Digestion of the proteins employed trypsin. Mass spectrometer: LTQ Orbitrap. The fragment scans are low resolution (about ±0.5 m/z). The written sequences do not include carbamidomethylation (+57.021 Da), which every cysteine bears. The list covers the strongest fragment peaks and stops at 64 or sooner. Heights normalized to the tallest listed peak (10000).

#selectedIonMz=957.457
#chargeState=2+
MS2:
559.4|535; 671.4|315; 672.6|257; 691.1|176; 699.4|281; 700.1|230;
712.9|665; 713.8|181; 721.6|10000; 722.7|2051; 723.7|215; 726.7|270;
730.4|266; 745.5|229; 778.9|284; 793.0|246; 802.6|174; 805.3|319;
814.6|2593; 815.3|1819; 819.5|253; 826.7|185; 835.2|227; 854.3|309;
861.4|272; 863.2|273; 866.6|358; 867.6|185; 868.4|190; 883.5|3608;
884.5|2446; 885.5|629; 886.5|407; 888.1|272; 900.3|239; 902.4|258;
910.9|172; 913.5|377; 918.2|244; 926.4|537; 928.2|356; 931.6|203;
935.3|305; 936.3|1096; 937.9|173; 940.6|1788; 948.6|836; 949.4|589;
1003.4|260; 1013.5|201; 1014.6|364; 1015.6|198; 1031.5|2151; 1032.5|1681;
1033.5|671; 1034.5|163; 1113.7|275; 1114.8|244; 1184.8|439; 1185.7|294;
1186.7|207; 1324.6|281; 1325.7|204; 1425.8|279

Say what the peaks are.
y_8 at 883.5 | y_10 +TE at 1113.7 | y_11 +A at 1184.8 | y_13^2 +TR at 721.6 | y_15^2 +AD at 814.6 | b_8 at 730.4 | b_10 +AT at 902.4 | b_11 +E at 1031.5 | b_14 +PPV at 1324.6 | b_11-H2O at 1013.5 | b_11-NH3 at 1014.6 | prec-H2O^2 at 948.6 | b_11-NH3 M+1 at 1015.6 | b_11 M+1 at 1032.5 | y_10 M+1 at 1114.8 | y_11 M+1 at 1185.7 | b_14 M+1 at 1325.7

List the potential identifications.
GGGDADTRATEPPVWTGAR
ID confidence: confident
Also possible: nothing close

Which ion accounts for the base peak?
The ion at m/z 721.6 is y_13^2, corresponding to the last 13 residues (TRATEPPVWTGAR), charge 2+.

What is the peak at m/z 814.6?
Peak at m/z 814.6, assigned y_15^2: the last 15 residues (ADTRATEPPVWTGAR), charge 2+.

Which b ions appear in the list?
b8, b10, b11 and b14.

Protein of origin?
Serine/threonine-protein phosphatase PGAM5, mitochondrial (Pgam5, A1A4A7), residues 36 to 54.